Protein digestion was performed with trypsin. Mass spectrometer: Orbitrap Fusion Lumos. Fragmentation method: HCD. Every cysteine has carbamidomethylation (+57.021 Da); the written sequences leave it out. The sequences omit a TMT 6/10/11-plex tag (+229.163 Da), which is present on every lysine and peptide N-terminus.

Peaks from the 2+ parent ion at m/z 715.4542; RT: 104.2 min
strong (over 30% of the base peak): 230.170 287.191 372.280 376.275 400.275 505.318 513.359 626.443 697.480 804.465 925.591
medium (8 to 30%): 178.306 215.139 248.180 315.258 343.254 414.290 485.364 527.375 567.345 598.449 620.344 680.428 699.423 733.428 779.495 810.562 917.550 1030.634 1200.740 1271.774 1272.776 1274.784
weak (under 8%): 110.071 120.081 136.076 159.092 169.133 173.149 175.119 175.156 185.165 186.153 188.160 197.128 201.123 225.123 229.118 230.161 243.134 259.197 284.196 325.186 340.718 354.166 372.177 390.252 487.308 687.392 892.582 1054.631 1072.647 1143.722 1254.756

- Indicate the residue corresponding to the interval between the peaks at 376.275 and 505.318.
  Subtraction gives 129.043, which matches the residue mass of glutamate (E) (129.043).

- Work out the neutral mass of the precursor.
  M = (m/z − 1.00728) × 2 = 1428.894 Da.

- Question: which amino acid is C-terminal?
  K, that is, lysine.

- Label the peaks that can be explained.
  376.275 [y1+ +K], 505.318 [y2+ +E], 620.344 [y3+ +D], 733.428 [y4+ +L], 804.465 [y5+ +A], 917.550 [y6+ +I], 1030.634 [y7+ +L], 1143.722 [y8+ +L], 287.191 [b1+ +G], 400.275 [b2+ +L], 513.359 [b3+ +L], 626.443 [b4+ +I], 697.480 [b5+ +A], 810.562 [b6+ +L], 925.591 [b7+ +D], 1054.631 [b8+ +E], 487.308 [y2-H2O+], 259.197 [a1+], 372.280 [a2+], 485.364 [a3+], 598.449 [a4+], 201.123 [LD-CO internal], 229.118 [LD internal], 230.170 [tag ion]

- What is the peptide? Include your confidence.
  GLLIALDEK (confidence 99%)

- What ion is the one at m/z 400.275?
  Peak m/z 400.275 -> b2+: the first 2 residues (GL), charge 1+.